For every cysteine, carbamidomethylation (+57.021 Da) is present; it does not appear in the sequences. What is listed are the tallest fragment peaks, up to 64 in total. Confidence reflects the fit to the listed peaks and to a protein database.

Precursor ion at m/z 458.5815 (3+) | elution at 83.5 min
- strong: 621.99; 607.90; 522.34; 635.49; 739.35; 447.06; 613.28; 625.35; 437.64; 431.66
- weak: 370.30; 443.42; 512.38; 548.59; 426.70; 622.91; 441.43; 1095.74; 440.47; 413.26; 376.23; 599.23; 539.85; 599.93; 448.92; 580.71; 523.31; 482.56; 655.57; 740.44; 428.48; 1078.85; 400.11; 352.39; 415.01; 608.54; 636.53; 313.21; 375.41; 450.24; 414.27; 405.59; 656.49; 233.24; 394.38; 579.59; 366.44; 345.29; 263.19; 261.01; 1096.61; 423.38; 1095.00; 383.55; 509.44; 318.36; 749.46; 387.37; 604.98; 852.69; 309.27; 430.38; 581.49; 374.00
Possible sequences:
  DPLADLNIKDFL (confidence 0.99)
Modified residues: none
Elemental formula: C63H100N14O20
Share of listed intensity explained: 54%
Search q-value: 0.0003
Taxon: Mus musculus
Assigned peaks:
- 313.21: b6(2+)
- 318.36: y5(2+)
- 370.30: b7(2+)
- 375.41: y6(2+)
- 376.23: y3-18
- 394.38: y3
- 426.70: b8(2+)
- 431.66: y7(2+)
- 512.38: b5
- 522.34: y4
- 523.31: y4 M+1
- 548.59: b10(2+)
- 613.28: b11-18(2+) or b11-17(2+)
- 621.99: b11(2+)
- 625.35: b6
- 635.49: y5
- 636.53: y5 M+1
- 739.35: b7
- 740.44: b7 M+1
- 749.46: y6
- 852.69: b8
- 1095.74: b10
- 1096.61: b10 M+1

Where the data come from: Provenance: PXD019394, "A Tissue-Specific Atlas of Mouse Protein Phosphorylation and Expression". The sample was taken from Mus musculus. Experimental condition: run type: fraction series; material: brain; extract: whole proteome, in-gel tryptic digest; fraction: 4. Protease used: trypsin. Setup: LTQ Orbitrap, CID. Low-resolution MS/MS; allow 0.5 m/z on fragment masses.